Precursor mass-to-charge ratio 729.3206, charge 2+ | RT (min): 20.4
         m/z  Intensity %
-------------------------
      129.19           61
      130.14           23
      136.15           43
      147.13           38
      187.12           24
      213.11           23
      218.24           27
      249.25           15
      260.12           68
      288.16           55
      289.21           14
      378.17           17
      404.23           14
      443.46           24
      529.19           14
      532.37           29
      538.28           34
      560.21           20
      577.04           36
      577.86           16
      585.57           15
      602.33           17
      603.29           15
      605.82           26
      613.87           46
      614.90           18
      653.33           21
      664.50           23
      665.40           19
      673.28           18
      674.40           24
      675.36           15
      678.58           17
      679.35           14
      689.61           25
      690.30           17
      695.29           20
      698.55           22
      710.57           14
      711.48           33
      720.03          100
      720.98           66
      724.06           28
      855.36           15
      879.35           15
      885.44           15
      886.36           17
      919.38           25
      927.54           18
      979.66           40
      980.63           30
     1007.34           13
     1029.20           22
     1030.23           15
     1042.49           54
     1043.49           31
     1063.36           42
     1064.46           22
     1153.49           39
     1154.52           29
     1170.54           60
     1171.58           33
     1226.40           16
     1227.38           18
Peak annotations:
m/z 147.13: y_1+
m/z 218.24: y_2+
m/z 289.21: y_3+
m/z 404.23: y_4+
m/z 532.37: y_5+
m/z 695.29: y_6+
m/z 927.54: y_8+
m/z 1042.49: y_9+
m/z 1170.54: y_10+
m/z 288.16: b_2+
m/z 129.19: y_1-H2O+
m/z 1153.49: y_10-NH3+
m/z 260.12: a_2+
m/z 720.03: precursor-H2O++
m/z 136.15: immonium Y
m/z 1043.49: y_9+ 13C
m/z 1154.52: y_10-NH3+ 13C
m/z 1171.58: y_10+ 13C
Candidate: TWQDCEYKDAAK (0.99)
Modifications: none
Calculated mass: 1456.6293 Da
Precursor error: -1.8 ppm
Cleavages seen: 9 of 11
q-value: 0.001
Protein's organism: Homo sapiens
Observed mass: 1456.627 Da
Order not fixed by the main ion series: T1-W2, C5-E6

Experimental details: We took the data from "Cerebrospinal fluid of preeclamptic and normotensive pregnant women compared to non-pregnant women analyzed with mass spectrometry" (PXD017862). Organism: Homo sapiens. Digested with trypsin. Recorded with HCD fragmentation (instrument: Orbitrap Fusion Lumos). Expect fragment mass errors of up to 0.5 m/z.